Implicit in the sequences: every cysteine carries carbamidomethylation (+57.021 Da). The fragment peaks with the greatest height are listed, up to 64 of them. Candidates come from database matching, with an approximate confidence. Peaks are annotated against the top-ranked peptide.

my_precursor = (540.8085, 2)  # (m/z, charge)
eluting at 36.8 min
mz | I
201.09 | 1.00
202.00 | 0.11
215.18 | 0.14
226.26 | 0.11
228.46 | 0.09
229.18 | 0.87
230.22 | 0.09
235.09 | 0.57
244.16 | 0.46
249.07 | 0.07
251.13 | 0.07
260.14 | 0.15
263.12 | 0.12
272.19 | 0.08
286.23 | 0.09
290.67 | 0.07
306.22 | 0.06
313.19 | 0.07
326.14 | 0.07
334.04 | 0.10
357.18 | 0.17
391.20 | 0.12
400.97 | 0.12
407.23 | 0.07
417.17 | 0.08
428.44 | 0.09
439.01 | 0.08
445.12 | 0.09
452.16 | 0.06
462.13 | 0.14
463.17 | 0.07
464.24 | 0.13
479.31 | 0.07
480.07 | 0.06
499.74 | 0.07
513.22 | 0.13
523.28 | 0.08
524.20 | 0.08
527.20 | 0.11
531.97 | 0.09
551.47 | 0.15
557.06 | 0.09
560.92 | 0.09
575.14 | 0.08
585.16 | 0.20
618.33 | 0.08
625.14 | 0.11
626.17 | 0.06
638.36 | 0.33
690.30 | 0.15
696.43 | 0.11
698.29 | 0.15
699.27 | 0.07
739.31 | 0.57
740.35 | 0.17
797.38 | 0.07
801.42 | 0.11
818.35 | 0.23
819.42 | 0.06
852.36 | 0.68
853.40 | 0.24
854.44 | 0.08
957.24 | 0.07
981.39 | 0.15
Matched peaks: 244.16 [y2 +PK] | 357.18 [y3 +L] | 527.20 [y5 +GI] | 690.30 [y6 +Y] | 818.35 [y7 +Q] | 263.12 [b2 +YV] | 391.20 [b3 +Q] | 801.42 [y7-NH3] | 235.09 [a2] | 531.97 [p-H2O++]
Rank 1: YVQYGILPK, very strong
PTMs: none
Molecular formula: C53H81N11O13
Monoisotopic mass: 1079.6015 Da
Bond coverage: 5 of 8
Precursor neutral mass: 1079.602 Da

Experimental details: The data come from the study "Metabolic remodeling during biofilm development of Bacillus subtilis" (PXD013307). The sample under study is from Bacillus subtilis subsp. subtilis NCIB 3610 = ATCC 6051 = DSM 10. Recorded for this sample: strain: NCIB 3610; material: pellicle biofilm cells; time: 28 h. The digest was prepared with trypsin. Fragmentation used: HCD. Fragment masses are of low resolution, good to about 0.5 m/z.